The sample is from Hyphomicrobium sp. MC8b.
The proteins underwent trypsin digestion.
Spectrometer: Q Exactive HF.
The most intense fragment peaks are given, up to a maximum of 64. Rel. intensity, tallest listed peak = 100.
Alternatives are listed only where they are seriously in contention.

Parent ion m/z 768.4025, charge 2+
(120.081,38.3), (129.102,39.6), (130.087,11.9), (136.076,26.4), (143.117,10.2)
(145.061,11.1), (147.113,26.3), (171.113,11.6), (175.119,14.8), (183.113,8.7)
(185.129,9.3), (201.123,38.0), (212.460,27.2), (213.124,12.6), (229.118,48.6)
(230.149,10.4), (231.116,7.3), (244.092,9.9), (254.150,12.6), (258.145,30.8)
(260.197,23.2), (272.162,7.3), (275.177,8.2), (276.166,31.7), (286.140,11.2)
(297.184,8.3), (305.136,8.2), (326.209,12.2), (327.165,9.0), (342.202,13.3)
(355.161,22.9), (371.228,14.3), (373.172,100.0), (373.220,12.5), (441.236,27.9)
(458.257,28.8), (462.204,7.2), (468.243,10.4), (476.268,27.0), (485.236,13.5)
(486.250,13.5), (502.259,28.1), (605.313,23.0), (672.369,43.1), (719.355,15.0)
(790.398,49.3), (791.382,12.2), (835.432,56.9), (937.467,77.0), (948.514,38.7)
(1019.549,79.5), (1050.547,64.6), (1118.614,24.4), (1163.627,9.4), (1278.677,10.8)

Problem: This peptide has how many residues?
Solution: The peptide is 14 residues long.

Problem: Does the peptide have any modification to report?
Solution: No, nothing to report.

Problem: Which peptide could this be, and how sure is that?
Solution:
- SGIDILFANESEIK, probability 99%

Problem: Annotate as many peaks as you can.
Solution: y1 147.113 | y2 260.197 | y4 476.268 | y5 605.313 | y6 719.355 | y7 790.398 | y8 937.467 | y9 1050.547 | y10 1163.627 | y11 1278.677 | b2 145.061 | b3 258.145 | b4 373.172 | b5 486.250 | y1-H2O 129.102 | y1-NH3 130.087 | y3-H2O 371.228 | y4-H2O 458.257 | b4-H2O 355.161 | b5-H2O 468.243 | a3 230.149 | internal ID-CO 201.123 | internal ID 229.118 | internal NE 244.092 | internal GID 286.140 | internal IDI 342.202 | imm F 120.081
Likely co-fragmented peptide: LGTFVALYGIPETR, 2+, precursor 768.92. Ions: b2 171.113 | y1 175.119 | b3 272.162 | y2 276.166 | y4 502.259 | y6 672.369 | y7 835.432 | y8 948.514 | y9 1019.549 | y10 1118.614